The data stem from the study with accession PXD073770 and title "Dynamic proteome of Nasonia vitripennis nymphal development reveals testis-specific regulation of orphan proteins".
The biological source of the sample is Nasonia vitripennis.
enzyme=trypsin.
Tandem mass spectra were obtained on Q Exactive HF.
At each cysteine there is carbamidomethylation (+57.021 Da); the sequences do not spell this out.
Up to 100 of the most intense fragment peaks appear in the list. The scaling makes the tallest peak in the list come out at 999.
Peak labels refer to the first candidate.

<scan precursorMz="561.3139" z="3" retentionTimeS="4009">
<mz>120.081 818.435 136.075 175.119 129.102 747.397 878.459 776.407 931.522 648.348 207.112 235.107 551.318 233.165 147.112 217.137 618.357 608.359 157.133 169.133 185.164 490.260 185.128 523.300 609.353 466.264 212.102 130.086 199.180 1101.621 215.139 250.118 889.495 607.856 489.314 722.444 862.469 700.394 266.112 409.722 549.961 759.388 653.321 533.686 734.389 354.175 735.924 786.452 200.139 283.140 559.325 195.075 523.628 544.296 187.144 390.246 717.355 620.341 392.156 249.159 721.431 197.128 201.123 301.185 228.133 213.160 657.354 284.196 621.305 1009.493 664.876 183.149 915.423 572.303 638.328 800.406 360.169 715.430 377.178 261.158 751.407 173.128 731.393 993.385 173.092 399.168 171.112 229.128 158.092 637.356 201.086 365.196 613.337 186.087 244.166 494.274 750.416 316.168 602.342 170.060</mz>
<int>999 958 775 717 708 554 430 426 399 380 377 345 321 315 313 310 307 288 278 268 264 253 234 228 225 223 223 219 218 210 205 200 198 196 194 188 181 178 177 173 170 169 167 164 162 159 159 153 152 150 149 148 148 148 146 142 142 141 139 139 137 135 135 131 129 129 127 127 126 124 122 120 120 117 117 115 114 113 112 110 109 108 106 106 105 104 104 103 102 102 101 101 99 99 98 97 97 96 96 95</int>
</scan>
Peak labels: 175.119: y1 +R, 390.246: y3 +SK, 489.314: y4 +V, 618.357: y5 +E, 747.397: y6 +E, 818.435: y7 +A, 409.722: y7++, 931.522: y8 +I, 466.264: y8++, 1101.621: y10 +GL, 551.318: y10++, 607.856: y11++ +L, 664.876: y12++ +N, 700.394: y13++ +A, 735.924: y14++ +A, 523.300: y15+++ +P, 212.102: b2 +NP, 283.140: b3 +A, 354.175: b4 +A, 638.328: b7 +NLG, 751.407: b8 +L, 158.092: y1-NH3, 365.196: y6-H2O++, 195.075: b2-NH3, 266.112: b3-NH3, 621.305: b7-NH3, 734.389: b8-NH3, 284.196: int. LGL, 608.359: y11++ iso1
Sequence: NPAANLGLIAEEVSKR [99%]
Calculated monoisotopic mass: 1680.9159 Da
Mass error: +2.4 ppm
Explained intensity: 33%
Source protein: Very long-chain specific acyl-CoA dehydrogenase, mitochondrial (A0A7M7G2G8)
Residues: 473-488
Taxon: Nasonia vitripennis
Observed mass: 1680.920 Da
Order taken from the database: S14-K15